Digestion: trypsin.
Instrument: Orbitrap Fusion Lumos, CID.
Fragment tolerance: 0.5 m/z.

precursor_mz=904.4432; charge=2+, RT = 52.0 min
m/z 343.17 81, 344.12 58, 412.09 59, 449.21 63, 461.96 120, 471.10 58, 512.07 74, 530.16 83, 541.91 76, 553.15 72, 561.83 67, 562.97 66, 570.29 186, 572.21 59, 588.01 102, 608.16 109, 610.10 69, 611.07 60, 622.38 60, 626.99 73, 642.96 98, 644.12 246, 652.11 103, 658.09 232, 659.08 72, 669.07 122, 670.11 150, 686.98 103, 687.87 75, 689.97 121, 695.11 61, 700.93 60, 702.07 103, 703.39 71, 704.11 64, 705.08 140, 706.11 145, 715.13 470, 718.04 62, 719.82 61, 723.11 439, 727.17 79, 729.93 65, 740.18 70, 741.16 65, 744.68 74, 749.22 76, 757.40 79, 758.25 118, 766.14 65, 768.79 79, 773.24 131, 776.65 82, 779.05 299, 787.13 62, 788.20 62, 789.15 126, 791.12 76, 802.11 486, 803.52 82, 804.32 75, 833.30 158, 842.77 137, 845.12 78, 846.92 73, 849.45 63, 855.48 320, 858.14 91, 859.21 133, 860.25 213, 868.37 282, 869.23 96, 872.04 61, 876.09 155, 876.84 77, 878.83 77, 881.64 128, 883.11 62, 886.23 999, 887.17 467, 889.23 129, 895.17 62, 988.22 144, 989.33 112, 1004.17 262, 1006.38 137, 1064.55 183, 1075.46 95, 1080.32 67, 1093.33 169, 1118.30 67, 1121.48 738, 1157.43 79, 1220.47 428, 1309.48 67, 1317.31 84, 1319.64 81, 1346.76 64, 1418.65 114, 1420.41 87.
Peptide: NSEGTVVGYVSGPVTEGR 0.99
Elemental formula: C76H122N22O29
Error: -1.6 ppm
Cleavages seen: 9 of 17
Fragment ions: 1121.48 y(11); 802.11 y(8); 715.13 y(7); 1220.47 y(12); 658.09 y(6); 570.29 b(6)-18; 1064.55 y(10); 1093.33 b(11); 670.11 b(7)-17; 988.22 b(10)-18; 1006.38 b(10); 889.23 b(9)-18; 669.07 b(7)-18; 461.96 y(4); 686.98 b(7); 588.01 b(6); 1075.46 b(11)-18; 1420.41 y(14); 1319.64 y(13); 727.17 b(8)-17; 471.10 b(5)-18